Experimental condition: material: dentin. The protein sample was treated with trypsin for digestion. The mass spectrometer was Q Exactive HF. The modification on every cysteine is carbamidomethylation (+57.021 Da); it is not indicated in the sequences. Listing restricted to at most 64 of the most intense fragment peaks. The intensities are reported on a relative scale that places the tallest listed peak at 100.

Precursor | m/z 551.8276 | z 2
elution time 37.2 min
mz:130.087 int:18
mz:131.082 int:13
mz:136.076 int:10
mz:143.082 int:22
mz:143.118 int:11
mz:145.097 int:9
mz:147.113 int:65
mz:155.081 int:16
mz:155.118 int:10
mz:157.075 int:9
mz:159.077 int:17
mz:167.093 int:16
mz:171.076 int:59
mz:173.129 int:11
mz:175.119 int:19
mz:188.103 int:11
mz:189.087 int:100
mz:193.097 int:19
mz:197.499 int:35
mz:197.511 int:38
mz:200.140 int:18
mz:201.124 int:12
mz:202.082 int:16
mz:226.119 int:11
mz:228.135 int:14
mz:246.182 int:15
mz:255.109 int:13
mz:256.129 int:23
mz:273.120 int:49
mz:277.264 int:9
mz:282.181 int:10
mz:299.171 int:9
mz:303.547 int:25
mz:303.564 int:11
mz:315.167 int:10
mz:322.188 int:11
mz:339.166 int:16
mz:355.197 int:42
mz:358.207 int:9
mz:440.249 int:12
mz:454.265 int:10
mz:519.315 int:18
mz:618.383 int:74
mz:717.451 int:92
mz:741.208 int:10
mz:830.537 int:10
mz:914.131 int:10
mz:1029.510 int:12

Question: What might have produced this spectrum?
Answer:
1) ASNLVVTATVK - 99%

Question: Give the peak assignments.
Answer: 130.087 (y1-NH3), 131.082 (a2), 147.113 (y1), 159.077 (b2), 246.182 (y2), 255.109 (b3-H2O), 273.120 (b3), 315.167 (int(SNL)), 519.315 (y5), 618.383 (y6), 717.451 (y7), 830.537 (y8)

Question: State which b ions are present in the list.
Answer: b2 and b3.

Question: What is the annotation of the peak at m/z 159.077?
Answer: m/z 159.077 is assigned as b2, that is, the first 2 residues (AS), charge 1+.

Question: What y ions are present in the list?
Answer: y1, y2, y5, y6, y7 and y8.